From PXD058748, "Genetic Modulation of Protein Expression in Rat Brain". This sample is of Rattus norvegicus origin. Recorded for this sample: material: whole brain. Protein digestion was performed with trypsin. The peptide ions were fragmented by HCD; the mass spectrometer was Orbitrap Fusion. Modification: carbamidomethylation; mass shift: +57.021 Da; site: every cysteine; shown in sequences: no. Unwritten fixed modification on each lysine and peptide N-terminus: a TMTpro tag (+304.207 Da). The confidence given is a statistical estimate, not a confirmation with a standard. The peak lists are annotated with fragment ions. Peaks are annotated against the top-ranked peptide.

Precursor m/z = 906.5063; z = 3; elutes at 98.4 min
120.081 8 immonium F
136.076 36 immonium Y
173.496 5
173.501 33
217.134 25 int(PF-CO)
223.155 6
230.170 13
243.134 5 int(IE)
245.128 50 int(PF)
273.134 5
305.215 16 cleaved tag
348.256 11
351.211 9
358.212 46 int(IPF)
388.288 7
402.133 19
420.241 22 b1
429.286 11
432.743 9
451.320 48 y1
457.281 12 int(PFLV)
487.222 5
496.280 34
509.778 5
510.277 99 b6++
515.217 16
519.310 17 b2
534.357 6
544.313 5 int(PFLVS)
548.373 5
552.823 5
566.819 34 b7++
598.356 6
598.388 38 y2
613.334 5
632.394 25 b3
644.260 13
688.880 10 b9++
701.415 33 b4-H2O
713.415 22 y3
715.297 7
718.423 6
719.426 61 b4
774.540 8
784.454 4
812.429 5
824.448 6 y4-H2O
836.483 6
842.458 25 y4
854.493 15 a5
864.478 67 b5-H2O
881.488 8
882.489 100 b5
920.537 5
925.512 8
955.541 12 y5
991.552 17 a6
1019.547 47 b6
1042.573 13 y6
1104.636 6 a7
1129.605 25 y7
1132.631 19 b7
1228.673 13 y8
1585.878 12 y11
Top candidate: DVLSYHIPFLVSSIEDFK, 0.99
Modifications: only the fixed ones
Chemical formula: C116[13C]14H199N23[15N]4O35
Error: -0.1 ppm
Matched intensity: 78%
Bonds covered: 16 of 17
Protein: Nck-associated protein 1 (Nckap1, P55161)
Position in protein: 926-943
Neutral mass: 2716.497 Da